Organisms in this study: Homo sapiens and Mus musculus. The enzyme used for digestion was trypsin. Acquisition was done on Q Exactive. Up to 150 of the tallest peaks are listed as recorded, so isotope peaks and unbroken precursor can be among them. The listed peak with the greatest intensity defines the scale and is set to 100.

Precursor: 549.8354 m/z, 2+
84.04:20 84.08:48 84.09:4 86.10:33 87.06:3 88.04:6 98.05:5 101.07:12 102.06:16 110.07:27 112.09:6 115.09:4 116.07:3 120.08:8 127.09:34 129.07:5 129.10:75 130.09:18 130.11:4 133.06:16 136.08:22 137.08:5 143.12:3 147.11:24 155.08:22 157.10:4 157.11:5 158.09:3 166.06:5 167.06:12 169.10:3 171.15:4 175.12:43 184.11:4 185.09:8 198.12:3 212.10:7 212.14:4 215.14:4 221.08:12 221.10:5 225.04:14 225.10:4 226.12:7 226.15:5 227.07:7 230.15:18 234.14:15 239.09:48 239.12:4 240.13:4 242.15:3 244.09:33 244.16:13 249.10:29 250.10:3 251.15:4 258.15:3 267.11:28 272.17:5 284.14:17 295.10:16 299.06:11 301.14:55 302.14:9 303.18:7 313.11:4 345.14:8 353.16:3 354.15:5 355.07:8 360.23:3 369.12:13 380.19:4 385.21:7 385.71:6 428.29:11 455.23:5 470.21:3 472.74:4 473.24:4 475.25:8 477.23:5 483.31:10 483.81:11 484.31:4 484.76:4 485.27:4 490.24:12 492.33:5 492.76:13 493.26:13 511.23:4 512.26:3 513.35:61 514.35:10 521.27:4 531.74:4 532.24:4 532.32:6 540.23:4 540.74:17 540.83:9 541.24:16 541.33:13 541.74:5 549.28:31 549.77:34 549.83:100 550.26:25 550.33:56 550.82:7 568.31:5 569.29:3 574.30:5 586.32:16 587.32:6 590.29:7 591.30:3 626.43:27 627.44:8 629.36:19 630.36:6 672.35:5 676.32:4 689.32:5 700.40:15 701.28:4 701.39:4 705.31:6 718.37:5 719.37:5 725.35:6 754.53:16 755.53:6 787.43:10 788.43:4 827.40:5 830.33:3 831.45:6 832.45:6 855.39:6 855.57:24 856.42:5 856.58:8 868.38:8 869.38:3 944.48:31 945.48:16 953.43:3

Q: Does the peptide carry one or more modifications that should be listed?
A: Modifications to report: none.

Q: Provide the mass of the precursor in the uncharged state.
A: With 1.00728 as the proton mass, (m/z − 1.00728) × 2 = 1097.656 Da.

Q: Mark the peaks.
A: 84.04: immonium Q-NH3, 84.08: immonium K-NH3, 86.10: immonium L/I, 88.04: a1, 101.07: immonium Q, 112.09: immonium R-NH3, 157.11: y1-H2O, 158.09: y1-NH3, 175.12: y1, 227.07: b2-NH3, 244.09: b2, 345.14: b3, 428.29: y7++, 455.23: b4-H2O, 473.24: b4, 483.31: y8-H2O++, 483.81: y8-NH3++, 484.31: y8-NH3++ isotope, 513.35: y4, 514.35: y4 isotope, 540.83: precursor-H2O++, 549.83: precursor++, 550.33: precursor++ isotope, 568.31: b5-H2O, 569.29: b5-NH3, 586.32: b5, 587.32: b5 isotope, 626.43: y5, 627.44: y5 isotope, 754.53: y6, 755.53: y6 isotope, 855.57: y7, 856.58: y7 isotope

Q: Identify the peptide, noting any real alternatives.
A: {"DQTKIPIKR": "99%"}
Further peaks fit a co-eluting peptide: REGGDGEEQDVGDAGR (3+), giving 303.18: y3, 574.30: y6, 689.32: y7, 701.28: b7, 830.33: b8